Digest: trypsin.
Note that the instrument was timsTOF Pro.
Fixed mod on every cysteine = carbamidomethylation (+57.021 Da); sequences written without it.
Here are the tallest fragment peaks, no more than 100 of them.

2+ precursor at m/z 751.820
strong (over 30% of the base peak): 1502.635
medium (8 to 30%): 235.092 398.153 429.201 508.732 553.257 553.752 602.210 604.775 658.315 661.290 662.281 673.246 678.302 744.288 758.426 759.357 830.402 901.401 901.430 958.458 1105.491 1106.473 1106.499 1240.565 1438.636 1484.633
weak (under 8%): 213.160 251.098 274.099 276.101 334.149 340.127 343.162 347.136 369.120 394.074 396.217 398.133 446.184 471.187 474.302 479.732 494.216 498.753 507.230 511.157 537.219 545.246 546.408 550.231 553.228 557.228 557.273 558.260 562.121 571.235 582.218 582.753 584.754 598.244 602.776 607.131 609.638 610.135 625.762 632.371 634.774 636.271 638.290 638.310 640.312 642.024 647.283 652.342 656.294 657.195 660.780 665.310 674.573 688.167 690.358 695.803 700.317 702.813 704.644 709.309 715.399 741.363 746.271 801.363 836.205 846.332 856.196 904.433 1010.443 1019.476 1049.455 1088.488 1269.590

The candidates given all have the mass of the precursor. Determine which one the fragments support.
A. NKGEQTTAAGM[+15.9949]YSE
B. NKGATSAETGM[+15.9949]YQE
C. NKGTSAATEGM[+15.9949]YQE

A = NKGEQTTAAGM[+15.9949]YSE.

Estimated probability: 99%
Matched peaks: 235.092 (y(2)), 276.101 (int AGM[+15.9949]), 347.136 (int AAGM[+15.9949]), 398.153 (y(3)), 429.201 (b(4)), 479.732 (b(10)^2), 553.257 (b(11)^2), 557.273 (b(5)), 602.210 (y(5)), 634.774 (b(12)^2), 640.312 (b(6)-18), 658.315 (b(6)), 673.246 (y(6)), 678.302 (b(13)^2), 741.363 (b(7)-18), 744.288 (y(7)), 759.357 (b(7)), 830.402 (b(8)), 901.430 (b(9)), 958.458 (b(10)), 1010.443 (y(10)-64), 1088.488 (b(11)-17), 1105.491 (b(11)), 1502.635 (precursor)